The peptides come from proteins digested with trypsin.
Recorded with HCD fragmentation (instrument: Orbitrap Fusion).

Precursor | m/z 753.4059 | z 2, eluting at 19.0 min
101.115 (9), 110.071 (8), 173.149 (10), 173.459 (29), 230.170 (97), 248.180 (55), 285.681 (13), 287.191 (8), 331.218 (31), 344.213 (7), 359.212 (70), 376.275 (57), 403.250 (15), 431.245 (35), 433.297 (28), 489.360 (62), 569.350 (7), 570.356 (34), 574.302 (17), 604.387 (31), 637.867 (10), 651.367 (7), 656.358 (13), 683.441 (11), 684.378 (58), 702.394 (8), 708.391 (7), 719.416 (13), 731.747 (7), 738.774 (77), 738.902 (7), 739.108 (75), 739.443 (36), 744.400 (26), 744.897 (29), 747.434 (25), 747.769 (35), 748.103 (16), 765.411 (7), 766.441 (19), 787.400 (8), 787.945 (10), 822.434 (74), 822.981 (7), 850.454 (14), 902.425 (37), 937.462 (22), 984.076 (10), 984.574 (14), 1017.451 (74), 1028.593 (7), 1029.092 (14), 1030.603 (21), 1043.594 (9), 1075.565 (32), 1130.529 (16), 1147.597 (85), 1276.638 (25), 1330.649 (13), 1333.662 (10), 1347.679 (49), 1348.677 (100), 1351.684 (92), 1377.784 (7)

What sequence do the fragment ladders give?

Precursor m/z 753.4059, charge 2+, neutral mass 1504.797 Da.

y series, C-terminal residue first, counted from water plus a proton (19.018):
y1 376.275: +357.257 = K(+229.16)
y2 489.360: +113.085 = L/I
y3 604.387: +115.027 = D
y4 719.416: +115.029 = D
y5 850.454: +131.038 = M
y7 1075.565: +225.111 = a gap that may be P + Q (this step gives no order)
MH+ - last y ion: 430.24 = a gap that may be N + S, after taking off the terminal +229.16 (this step gives no order)

b ions, from the N-terminus, starting at a proton (1.007):
b1 287.191: +286.184 = G with the terminal +229.16
b2 344.213: +57.022 = G
b3 431.245: +87.032 = S
b5 656.358: +225.113 = a gap that may be P + Q (this step gives no order)
b6 787.400: +131.042 = M
b7 902.425: +115.025 = D
b8 1017.451: +115.026 = D
b9 1130.529: +113.078 = L/I
From: last b ion; to: whole peptide (MH+ - H2O); difference: 357.26 = K(+229.16)

The steps fix (tmt)-GGS[225.113 Da]MDDLK(tmt), where a mass stands for residues that they leave open. L = Leu or Ile.

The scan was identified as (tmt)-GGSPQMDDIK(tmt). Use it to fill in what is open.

The gap of 225.113 is PQ, calculated 225.111.
The whole peptide comes to 1504.796 Da, against 1504.797 measured.

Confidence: 99%
Peak identities:
376.275	y1
489.360	y2
604.387	y3
719.416	y4
850.454	y5
1075.565	y7
287.191	b1
344.213	b2
431.245	b3
656.358	b5
787.400	b6
902.425	b7
1017.451	b8
1130.529	b9
702.394	y4-17
403.250	a3
744.400	prec-18^2+
744.897	prec-17^2+
230.170	whole tag